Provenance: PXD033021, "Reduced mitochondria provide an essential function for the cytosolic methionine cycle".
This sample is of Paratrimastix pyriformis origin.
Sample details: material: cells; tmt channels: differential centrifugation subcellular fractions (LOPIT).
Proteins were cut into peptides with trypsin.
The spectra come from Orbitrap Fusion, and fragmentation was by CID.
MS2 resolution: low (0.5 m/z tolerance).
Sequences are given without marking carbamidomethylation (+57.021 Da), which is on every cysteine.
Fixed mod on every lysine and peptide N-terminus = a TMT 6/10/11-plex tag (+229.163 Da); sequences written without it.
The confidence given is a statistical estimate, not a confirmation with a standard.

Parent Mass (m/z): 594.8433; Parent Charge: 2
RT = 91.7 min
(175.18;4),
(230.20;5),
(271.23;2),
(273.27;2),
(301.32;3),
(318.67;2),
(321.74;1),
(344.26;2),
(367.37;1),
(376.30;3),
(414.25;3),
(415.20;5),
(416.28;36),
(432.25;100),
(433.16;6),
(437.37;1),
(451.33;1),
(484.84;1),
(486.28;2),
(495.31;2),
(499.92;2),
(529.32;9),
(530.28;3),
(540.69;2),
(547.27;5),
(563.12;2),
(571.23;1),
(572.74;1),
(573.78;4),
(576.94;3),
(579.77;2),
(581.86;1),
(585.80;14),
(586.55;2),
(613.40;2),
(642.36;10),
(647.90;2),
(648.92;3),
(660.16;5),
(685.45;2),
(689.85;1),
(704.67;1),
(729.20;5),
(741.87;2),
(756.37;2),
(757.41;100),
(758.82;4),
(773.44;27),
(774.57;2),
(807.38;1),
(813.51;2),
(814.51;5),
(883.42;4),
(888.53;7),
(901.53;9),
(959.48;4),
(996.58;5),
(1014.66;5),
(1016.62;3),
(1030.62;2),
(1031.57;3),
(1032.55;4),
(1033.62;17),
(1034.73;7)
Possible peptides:
1) ADIIDGSLR	99%
PTMs: only the fixed ones; Formula: C48[13C]4H90N13[15N]O17; Bond coverage: 8 of 8; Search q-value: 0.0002; Protein match: Uncharacterized protein (PAPYR_3244, A0ABQ8UN42); Precursor neutral mass: 1187.672 Da; Order not fixed by the main ion series: none
Fragment annotation:
(175.18;4) <y1>,
(230.20;5) <?>,
(271.23;2) <y2-NH3>,
(273.27;2) <a1>,
(301.32;3) <b1>,
(318.67;2) <?>,
(321.74;1) <?>,
(344.26;2) <?>,
(367.37;1) <?>,
(376.30;3) <?>,
(414.25;3) <y4-H2O>,
(415.20;5) <y4-NH3>,
(416.28;36) <b2>,
(432.25;100) <y4>,
(433.16;6) <y4+i>,
(437.37;1) <?>,
(451.33;1) <?>,
(484.84;1) <?>,
(486.28;2) <?>,
(495.31;2) <?>,
(499.92;2) <?>,
(529.32;9) <b3>,
(530.28;3) <?>,
(540.69;2) <?>,
(547.27;5) <y5>,
(563.12;2) <?>,
(571.23;1) <?>,
(572.74;1) <?>,
(573.78;4) <?>,
(576.94;3) <?>,
(579.77;2) <?>,
(581.86;1) <?>,
(585.80;14) <parent-H2O²⁺>,
(586.55;2) <?>,
(613.40;2) <?>,
(642.36;10) <b4>,
(647.90;2) <?>,
(648.92;3) <?>,
(660.16;5) <?>,
(685.45;2) <?>,
(689.85;1) <?>,
(704.67;1) <?>,
(729.20;5) <?>,
(741.87;2) <?>,
(756.37;2) <y7-NH3>,
(757.41;100) <b5>,
(758.82;4) <?>,
(773.44;27) <y7>,
(774.57;2) <y7+i>,
(807.38;1) <?>,
(813.51;2) <?>,
(814.51;5) <b6>,
(883.42;4) <b7-H2O>,
(888.53;7) <y8>,
(901.53;9) <b7>,
(959.48;4) <?>,
(996.58;5) <b8-H2O>,
(1014.66;5) <b8>,
(1016.62;3) <?>,
(1030.62;2) <?>,
(1031.57;3) <?>,
(1032.55;4) <?>,
(1033.62;17) <?>,
(1034.73;7) <?>